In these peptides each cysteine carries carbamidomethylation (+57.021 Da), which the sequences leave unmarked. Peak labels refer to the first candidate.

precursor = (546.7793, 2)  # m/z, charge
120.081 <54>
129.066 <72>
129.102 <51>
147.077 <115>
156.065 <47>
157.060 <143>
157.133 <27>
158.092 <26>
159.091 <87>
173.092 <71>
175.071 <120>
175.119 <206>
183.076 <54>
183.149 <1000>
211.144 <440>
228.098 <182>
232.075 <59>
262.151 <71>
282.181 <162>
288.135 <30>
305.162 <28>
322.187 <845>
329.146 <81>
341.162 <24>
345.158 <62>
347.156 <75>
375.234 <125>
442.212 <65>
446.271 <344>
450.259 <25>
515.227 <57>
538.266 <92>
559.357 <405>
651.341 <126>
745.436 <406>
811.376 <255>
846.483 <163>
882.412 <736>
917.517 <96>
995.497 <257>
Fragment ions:
y1 175.119
y2 322.187
y4 538.266
y5 651.341
y6 811.376
y7 882.412
y8 995.497
b2 211.144
b3 282.181
b4 442.212
y1-NH3 158.092
y2-NH3 305.162
a2 183.149
AC internal 232.075
LAC internal 345.158
imm. F 120.081
Suggested sequence: PLACLTDFR (high)
Chemical formula: C48H77N13O14S; Mass error: +0.6 ppm; Explained intensity: 61%; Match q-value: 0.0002; Source protein: FMN hydroxy acid dehydrogenase domain-containing protein (HAO2, A0ABI8A0E3); Protein's organism: Felis catus

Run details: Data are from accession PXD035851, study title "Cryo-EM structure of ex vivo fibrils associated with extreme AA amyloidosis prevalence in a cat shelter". Origin (species): Felis catus. Proteolysis was carried out with trypsin. Fragmentation was carried out by HCD, with Q Exactive as the instrument.